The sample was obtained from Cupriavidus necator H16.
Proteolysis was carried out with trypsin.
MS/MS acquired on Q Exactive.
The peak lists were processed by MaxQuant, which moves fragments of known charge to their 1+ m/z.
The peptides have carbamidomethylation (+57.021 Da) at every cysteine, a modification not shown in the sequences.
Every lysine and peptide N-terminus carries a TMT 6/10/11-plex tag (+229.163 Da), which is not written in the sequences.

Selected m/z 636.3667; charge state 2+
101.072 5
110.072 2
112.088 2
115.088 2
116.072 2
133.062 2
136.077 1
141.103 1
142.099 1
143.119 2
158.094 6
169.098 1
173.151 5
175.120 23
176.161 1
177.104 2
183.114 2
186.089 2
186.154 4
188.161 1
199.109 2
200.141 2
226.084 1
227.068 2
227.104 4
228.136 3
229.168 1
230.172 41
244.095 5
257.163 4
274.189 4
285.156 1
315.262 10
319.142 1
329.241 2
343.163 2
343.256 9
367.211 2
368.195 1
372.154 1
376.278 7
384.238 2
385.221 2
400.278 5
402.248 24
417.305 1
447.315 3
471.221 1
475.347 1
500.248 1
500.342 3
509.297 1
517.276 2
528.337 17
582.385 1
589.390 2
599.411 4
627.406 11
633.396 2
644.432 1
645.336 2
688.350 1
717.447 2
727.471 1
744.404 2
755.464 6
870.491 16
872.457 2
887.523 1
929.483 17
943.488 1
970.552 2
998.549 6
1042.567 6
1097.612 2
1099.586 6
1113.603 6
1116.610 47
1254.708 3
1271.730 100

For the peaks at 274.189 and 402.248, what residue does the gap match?
Subtraction gives 128.059, which matches the residue mass of glutamine (Q) (128.059).

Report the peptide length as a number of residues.
9 amino acid residues.

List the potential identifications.
IGQVQDQVR (0.99)

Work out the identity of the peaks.
101.072 -> imm. Q, 112.088 -> imm. R-NH3, 158.094 -> y1-NH3+, 175.120 -> y1+, 230.172 -> whole tag, 257.163 -> y2-NH3+, 274.189 -> y2+, 285.156 -> internal GQV, 315.262 -> a1+, 343.163 -> internal VQD, 343.256 -> b1+, 372.154 -> internal QDQ, 384.238 -> y3-H2O+, 385.221 -> y3-NH3+, 400.278 -> b2+, 402.248 -> y3+, 471.221 -> internal QVQD, 500.248 -> y4-NH3+, 500.342 -> a3+, 517.276 -> y4+, 528.337 -> b3+, 599.411 -> a4+, 627.406 -> b4+, 645.336 -> y5+, 727.471 -> a5+, 744.404 -> y6+, 755.464 -> b5+, 870.491 -> b6+, 872.457 -> y7+, 929.483 -> y8+, 970.552 -> a7+, 998.549 -> b7+, 1097.612 -> b8+, 1271.730 -> precursor+

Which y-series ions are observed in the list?
y1, y2, y3, y4, y5, y6, y7 and y8.